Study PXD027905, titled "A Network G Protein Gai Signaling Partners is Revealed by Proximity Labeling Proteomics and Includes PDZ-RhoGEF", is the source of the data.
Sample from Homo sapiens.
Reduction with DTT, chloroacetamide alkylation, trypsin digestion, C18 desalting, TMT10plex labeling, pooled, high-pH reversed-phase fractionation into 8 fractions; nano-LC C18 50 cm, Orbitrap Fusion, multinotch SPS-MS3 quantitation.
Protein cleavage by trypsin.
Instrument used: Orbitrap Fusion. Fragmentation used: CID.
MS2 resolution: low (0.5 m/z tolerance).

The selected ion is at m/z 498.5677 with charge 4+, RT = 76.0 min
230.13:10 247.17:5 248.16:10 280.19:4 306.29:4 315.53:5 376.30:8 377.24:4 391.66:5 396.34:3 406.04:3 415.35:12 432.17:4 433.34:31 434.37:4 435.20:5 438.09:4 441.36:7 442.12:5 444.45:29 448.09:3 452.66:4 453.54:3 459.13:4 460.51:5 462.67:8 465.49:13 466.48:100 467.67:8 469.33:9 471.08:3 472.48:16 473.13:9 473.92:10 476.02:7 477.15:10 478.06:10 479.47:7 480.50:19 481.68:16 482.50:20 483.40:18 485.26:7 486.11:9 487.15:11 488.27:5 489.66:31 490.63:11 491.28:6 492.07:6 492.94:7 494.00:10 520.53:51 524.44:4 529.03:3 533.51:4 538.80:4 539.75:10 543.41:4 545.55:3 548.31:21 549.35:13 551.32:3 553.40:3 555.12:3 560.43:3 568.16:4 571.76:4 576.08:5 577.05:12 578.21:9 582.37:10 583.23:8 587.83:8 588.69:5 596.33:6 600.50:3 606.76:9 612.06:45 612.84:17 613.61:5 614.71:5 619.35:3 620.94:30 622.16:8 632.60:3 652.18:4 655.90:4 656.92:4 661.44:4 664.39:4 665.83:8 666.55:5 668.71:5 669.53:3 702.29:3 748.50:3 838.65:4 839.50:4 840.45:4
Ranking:
- (tmt)-K(tmt)K(tmt)PMASLDGK(tmt) | 0.98
Precursor error: -0.2 ppm; Explained intensity: 19%; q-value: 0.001
Peak identities: 376.30 = y1 +K(tmt) | 433.34 = y2 +G | 548.31 = y3 +D | 661.44 = y4 +L | 748.50 = y5 +S | 473.13 = b2++ +(tmt)-K(tmt)K(tmt) | 665.83 = b6++ | 444.45 = b6+++ | 520.53 = b8+++ +LD | 415.35 = y2-H2O or b5+++ | 434.37 = y2 isotope